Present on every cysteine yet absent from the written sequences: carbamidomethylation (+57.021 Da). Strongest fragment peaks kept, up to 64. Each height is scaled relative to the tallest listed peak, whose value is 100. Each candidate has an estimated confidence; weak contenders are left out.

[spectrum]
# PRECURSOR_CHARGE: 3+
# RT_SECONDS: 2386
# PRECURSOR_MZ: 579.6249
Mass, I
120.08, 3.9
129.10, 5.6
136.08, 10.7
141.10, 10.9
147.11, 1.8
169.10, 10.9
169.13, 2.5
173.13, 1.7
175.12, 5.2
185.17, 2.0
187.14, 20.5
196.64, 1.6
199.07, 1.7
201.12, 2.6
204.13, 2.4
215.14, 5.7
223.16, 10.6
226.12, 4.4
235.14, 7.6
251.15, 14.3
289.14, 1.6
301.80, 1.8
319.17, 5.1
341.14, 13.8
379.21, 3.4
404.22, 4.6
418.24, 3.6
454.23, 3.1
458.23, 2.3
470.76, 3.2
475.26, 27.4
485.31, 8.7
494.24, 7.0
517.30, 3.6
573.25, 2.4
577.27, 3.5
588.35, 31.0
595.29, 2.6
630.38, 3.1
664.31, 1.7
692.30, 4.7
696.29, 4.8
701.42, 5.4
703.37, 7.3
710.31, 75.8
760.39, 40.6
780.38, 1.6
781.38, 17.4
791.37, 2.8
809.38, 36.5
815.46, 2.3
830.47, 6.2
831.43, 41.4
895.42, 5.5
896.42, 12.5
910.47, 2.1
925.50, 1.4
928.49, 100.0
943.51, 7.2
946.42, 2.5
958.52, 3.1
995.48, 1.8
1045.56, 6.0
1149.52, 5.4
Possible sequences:
1) HIGADTDVPAGDIGVGSR (almost certain, 99%)
Modified residues: none | Source protein: Glutamate dehydrogenase (SMACR_07546, A0A8S9A0U9) | Protein positions: 143-160 | Taxon: Sordaria macrospora
Fragment assignments:
141.10: int PA-CO
169.10: int PA
175.12: y1
223.16: a2
226.12: int PAG
251.15: b2
289.14: b6-H2O++
319.17: y3
341.14: int PAGD
379.21: b4
418.24: y4
454.23: int PAGDI
458.23: y5-NH3
475.26: y5
494.24: b5
577.27: b6-H2O
588.35: y6
595.29: b6
692.30: b7-H2O
703.37: y7
710.31: b7
760.39: y8
781.38: a8
791.37: b8-H2O
809.38: b8
831.43: y9
910.47: y10-H2O
928.49: y10
1149.52: b12

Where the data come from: The sample comes from Sordaria macrospora. Sample conditions: strain: R19027 (wild type); genotype: wild type; genome: PRJNA391581; material: mycelium; time: 7 days; medium: BMM liquid medium; method: trypsin digestion, pH 8. The peptides come from proteins digested with trypsin.